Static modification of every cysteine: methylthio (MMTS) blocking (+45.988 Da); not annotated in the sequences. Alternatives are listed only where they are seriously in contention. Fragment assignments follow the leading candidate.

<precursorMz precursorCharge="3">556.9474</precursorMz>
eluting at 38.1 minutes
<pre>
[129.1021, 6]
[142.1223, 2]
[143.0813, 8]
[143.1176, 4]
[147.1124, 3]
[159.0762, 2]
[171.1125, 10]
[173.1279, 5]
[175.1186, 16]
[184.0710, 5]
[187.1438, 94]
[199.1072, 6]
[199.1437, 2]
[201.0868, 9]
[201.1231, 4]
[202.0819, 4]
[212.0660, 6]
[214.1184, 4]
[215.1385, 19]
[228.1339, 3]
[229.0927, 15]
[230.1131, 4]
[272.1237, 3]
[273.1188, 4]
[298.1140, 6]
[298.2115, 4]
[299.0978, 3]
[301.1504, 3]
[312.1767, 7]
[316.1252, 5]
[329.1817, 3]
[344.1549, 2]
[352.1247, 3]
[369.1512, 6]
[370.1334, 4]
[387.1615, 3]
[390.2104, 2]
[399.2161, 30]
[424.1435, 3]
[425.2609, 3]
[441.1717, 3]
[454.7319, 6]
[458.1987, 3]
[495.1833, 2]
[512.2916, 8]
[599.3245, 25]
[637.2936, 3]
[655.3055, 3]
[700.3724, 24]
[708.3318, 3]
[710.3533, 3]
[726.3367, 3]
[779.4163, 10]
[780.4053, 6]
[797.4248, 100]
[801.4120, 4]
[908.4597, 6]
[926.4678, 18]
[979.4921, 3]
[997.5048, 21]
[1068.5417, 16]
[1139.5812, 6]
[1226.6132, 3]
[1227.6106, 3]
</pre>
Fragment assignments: [(175.1186, "y1"), (312.1767, "y2"), (425.2609, "y3"), (512.2916, "y4"), (599.3245, "y5"), (700.3724, "y6"), (797.4248, "y7"), (399.2161, "y7^2+"), (926.4678, "y8"), (997.5048, "y9"), (1068.5417, "y10"), (1139.5812, "y11"), (1226.6132, "y12"), (215.1385, "b2"), (329.1817, "b3"), (779.4163, "y7-H2O"), (780.4053, "y7-NH3"), (390.2104, "y7-H2O^2+"), (908.4597, "y8-H2O"), (454.7319, "y8-H2O^2+"), (979.4921, "y9-H2O"), (655.3055, "b7-NH3"), (726.3367, "b8-NH3"), (187.1438, "a2"), (143.0813, "int. AA"), (159.0762, "int. SA"), (171.1125, "int. PT-CO"), (173.1279, "int. SL-CO"), (184.0710, "int. NS-H2O"), (199.1072, "int. PT"), (201.0868, "int. AE"), (201.1231, "int. SL"), (202.0819, "int. NS"), (214.1184, "int. AAA"), (228.1339, "int. LN"), (229.0927, "int. NN"), (230.1131, "int. SAA"), (272.1237, "int. AAE"), (273.1188, "int. NSA"), (298.1140, "int. NNS-H2O"), (301.1504, "int. SAAA"), (316.1252, "int. NNS"), (344.1549, "int. NSAA"), (387.1615, "int. NNSA"), (1227.6106, "y12 M+1")]
Ranked matches:
- TLNNSAAAEPTSSLHR, probability 0.99
Mods: none; Precursor mass error: -1.4 ppm; Intensity explained: 89%; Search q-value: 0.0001; Order not fixed by the main ion series: T1-L2

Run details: Sample: Marchantia polymorpha. Proteins were subjected to digestion with trypsin. The spectra come from Orbitrap Exploris 480, and fragmentation was by HCD.